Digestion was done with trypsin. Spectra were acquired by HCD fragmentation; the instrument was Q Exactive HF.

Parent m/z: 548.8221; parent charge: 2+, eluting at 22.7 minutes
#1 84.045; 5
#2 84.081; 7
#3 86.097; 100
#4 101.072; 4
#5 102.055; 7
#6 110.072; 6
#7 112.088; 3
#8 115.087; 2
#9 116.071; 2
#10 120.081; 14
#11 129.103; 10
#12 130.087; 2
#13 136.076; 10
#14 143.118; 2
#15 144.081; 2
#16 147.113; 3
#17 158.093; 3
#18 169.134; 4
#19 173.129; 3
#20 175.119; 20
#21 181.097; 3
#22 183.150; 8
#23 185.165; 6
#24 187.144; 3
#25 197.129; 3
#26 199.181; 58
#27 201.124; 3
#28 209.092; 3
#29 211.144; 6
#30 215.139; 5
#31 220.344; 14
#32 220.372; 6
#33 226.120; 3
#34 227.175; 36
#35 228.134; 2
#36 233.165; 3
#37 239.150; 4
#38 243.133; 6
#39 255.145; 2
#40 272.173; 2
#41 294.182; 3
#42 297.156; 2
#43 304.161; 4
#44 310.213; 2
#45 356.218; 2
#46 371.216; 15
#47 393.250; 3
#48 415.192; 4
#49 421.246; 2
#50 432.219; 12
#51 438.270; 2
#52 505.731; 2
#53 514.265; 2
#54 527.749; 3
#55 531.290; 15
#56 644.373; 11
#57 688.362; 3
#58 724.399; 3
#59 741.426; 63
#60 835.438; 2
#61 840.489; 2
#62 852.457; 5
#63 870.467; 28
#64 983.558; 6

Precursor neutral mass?
From (m/z − 1.00728) × 2 we get 1095.630 Da.

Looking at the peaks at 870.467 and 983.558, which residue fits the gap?
The residue mass of leucine or isoleucine (L/I) is 113.084, which matches the gap of 113.091.

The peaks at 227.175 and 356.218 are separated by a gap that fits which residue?
The peaks are 129.043 apart, matching glutamate (E) with residue mass 129.043.

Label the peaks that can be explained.
175.119 = y1, 304.161 = y2, 432.219 = y3, 531.290 = y4, 644.373 = y5, 741.426 = y6, 371.216 = y6^2, 870.467 = y7, 983.558 = y8, 227.175 = b2, 356.218 = b3, 158.093 = y1-NH3, 415.192 = y3-NH3, 514.265 = y4-NH3, 724.399 = y6-NH3, 852.457 = y7-H2O, 199.181 = a2, 183.150 = internal-PL-CO, 211.144 = internal-PL, 215.139 = internal-LE-CO, 228.134 = internal-VQ, 243.133 = internal-LE, 310.213 = internal-PLV, 438.270 = internal-PLVQ, 84.045 = immonium E-H2O, 86.097 = immonium L/I, 101.072 = immonium Q, 102.055 = immonium E, 112.088 = immonium R-NH3

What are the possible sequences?
ILEPLVQER (confident, 99%)

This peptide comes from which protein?
Alveolin domain containing intermediate filament IMC4 (BN1205_024040, A0A0F7UX90), residues 43 to 51.

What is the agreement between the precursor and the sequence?
The mass error is +0.8 ppm, as the calculated m/z is 548.8217.

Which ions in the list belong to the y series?
y1, y2, y3, y4, y5, y6, y7 and y8.